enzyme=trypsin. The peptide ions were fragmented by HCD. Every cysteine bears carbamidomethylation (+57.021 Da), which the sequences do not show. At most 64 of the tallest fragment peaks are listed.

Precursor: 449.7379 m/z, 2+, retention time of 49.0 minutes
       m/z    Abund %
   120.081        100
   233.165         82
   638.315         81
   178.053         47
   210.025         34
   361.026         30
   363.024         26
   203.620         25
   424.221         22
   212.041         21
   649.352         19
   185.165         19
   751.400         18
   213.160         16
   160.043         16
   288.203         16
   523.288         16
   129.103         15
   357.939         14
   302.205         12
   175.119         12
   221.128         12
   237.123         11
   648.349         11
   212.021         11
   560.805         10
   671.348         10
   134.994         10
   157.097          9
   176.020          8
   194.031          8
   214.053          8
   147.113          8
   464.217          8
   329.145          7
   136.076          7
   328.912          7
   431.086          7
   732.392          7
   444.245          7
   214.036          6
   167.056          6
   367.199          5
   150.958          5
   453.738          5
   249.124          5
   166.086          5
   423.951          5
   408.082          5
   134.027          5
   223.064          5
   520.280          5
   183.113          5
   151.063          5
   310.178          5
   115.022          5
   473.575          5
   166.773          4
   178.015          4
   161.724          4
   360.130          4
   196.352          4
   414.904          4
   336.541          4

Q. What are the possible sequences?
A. FIDVGGYK
Confidence in the match: 0.99

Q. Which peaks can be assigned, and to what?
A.
mz,ion
120.081,imm(F)
129.103,y1-H2O
136.076,imm(Y)
147.113,y1
233.165,a2
310.178,y2
329.145,int DVGG
367.199,y3
424.221,y4
523.288,y5
638.315,y6
751.400,y7

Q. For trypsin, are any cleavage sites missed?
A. Count: 0.

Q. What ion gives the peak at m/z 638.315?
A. At m/z 638.315: y6, corresponding to the last 6 residues (DVGGYK), charge 1+.

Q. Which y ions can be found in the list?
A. y1, y2, y3, y4, y5, y6 and y7.